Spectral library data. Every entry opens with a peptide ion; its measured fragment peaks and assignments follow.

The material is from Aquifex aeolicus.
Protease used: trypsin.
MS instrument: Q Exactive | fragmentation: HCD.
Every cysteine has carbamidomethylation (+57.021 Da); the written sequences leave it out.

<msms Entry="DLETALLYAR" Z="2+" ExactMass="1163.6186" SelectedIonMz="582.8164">
<MZ>157.133 158.092 159.091 159.113 169.097 171.112 172.116 173.092 173.128 175.119 183.113 183.149 185.092 185.129 185.164 186.123 187.108 195.076 197.129 199.108 199.181 201.123 204.134 211.108 211.144 213.087 213.159 215.139 217.137 227.103 229.118 231.097 235.107 235.144 243.134 244.166 245.132 246.156 246.180 247.111 249.159 257.162 258.145 261.156 277.118 284.125 286.176 298.213 300.154 310.213 312.156 326.173 340.151 342.131 358.160 369.215 372.188 390.199 392.194 397.206 409.220 441.198 459.209 506.281 512.241 520.326 521.326 522.302 530.247 537.266 551.260 574.299 587.303 621.364 633.410 634.415 635.388 648.310 666.306 667.335 673.357 706.425 737.345 752.363 789.458 794.383 800.432 807.471 817.462 836.484 843.428 850.436 899.393 901.488 918.504 936.514 950.525 978.515 1026.512 1140.600</MZ>
<rel_int>3.0 2.0 6.3 5.6 2.4 2.1 4.5 3.3 3.8 16.8 5.9 2.6 4.9 2.6 1.7 1.5 2.8 2.4 2.1 2.3 2.9 100.0 1.7 1.5 2.7 8.2 1.6 3.7 11.5 3.2 33.5 2.5 2.8 1.6 3.6 2.2 3.6 6.9 2.1 9.9 1.7 2.2 2.4 6.7 2.1 2.0 2.3 1.8 1.8 2.9 2.7 2.5 1.8 1.5 7.4 3.1 1.9 3.8 3.2 4.7 21.2 6.7 3.2 1.6 6.0 3.5 3.7 31.1 2.6 6.6 2.2 2.8 2.9 1.9 1.7 3.6 36.1 2.5 6.1 1.7 1.9 30.4 9.8 2.2 1.6 1.8 1.9 56.2 2.8 2.7 1.8 2.8 1.6 1.5 13.4 46.3 4.0 2.3 3.2 2.9</rel_int>
<annotation>"internal-AL-CO" "y1-NH3+" "" "" "" "" "" "internal-TA" "" "y1+" "" "" "" "internal-AL" "" "" "" "" "" "" "" "a2+" "" "b2-H2O+" "" "internal-ET-H2O" "" "internal-LE-CO" "" "" "b2+" "internal-ET" "internal-YA" "" "internal-LE" "" "" "y2+" "" "" "" "" "" "" "" "" "internal-TAL" "internal-ALL" "" "" "" "" "b3-H2O+" "" "b3+" "" "" "" "y3-NH3+" "" "y3+" "b4-H2O+" "b4+" "" "" "" "" "y4+" "b5+" "" "" "prec-NH3++" "" "" "" "" "y5+" "" "" "" "" "y6+" "" "" "y7-H2O+" "" "" "y7+" "" "" "" "" "" "" "y8-H2O+" "y8+" "" "" "" ""</annotation>
</msms>
Estimated probability: 99%